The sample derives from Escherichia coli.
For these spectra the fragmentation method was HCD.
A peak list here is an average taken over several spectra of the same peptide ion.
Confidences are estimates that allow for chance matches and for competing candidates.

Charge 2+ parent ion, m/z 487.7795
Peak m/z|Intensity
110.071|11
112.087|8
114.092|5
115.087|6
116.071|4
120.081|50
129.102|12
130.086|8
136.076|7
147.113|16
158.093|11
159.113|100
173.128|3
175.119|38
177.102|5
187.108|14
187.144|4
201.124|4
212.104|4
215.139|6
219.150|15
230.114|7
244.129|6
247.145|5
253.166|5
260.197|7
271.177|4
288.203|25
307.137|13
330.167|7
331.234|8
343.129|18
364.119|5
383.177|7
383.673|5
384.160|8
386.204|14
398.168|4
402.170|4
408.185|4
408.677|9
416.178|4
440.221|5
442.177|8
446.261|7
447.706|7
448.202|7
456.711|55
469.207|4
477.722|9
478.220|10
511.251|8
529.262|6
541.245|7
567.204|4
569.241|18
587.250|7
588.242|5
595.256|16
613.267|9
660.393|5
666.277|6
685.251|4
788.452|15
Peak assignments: a2 159.113; y1 147.113; y8 788.452; b2 187.108; y1-H2O 129.102; y1-NH3 130.086; y3 331.234; int. GAT 230.114; int. TLD 330.167; y4 446.261; y2 260.197; b3 244.129; y6 660.393; int. GAT-H2O 212.104
Putative peptide: SVGATLDAIK
ID confidence: near certain
Modified residues: none | Explained intensity: 30% | Order not fixed by the main ion series: S1-V2, T5-L6